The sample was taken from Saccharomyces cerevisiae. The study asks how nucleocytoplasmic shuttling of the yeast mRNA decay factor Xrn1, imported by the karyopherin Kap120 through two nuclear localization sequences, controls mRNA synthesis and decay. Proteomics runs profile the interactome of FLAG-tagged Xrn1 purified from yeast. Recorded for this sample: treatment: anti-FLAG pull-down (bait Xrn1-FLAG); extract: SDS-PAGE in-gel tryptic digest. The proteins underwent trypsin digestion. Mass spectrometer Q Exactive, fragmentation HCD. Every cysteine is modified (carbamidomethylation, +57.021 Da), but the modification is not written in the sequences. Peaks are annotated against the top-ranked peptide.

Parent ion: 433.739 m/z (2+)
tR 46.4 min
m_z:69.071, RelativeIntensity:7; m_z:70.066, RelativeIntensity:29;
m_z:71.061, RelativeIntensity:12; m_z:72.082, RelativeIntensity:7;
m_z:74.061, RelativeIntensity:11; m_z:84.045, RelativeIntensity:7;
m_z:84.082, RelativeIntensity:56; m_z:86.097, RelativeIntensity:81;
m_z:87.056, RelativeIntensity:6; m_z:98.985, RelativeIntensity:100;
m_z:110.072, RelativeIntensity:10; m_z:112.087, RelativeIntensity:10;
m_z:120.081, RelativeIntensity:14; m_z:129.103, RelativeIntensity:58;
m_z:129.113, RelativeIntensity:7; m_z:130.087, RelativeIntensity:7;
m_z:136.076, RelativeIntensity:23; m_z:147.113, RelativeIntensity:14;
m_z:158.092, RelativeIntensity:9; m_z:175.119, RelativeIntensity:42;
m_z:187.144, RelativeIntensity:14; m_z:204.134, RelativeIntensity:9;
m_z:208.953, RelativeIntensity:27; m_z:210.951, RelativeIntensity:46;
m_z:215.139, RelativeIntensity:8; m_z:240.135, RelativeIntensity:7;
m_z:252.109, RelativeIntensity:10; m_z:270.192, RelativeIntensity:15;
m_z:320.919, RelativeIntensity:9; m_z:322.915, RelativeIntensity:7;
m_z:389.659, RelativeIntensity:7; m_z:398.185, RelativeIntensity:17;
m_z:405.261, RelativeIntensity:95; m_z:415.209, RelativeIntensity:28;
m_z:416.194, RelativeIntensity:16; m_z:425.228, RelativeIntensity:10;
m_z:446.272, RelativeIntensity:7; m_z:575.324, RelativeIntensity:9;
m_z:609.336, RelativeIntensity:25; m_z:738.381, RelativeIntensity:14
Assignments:
* 175.119 = y1 +R
* 446.272 = y4 +IAS
* 609.336 = y5 +Y
* 738.381 = y6 +E
* 158.092 = y1-NH3
* 240.135 = b2-H2O
* 425.228 = prec-NH3^2
* 84.045 = immonium E-H2O
* 84.082 = immonium K-NH3
* 86.097 = immonium L/I
* 112.087 = immonium R-NH3
* 129.113 = immonium R
* 136.076 = immonium Y
Top candidate: KEYIASR
Chance of being right: 99%
Modified residues: none
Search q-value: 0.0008
Organism: Saccharomyces cerevisiae
Measured neutral mass: 865.463 Da
Order not fixed by the main ion series: I4-S6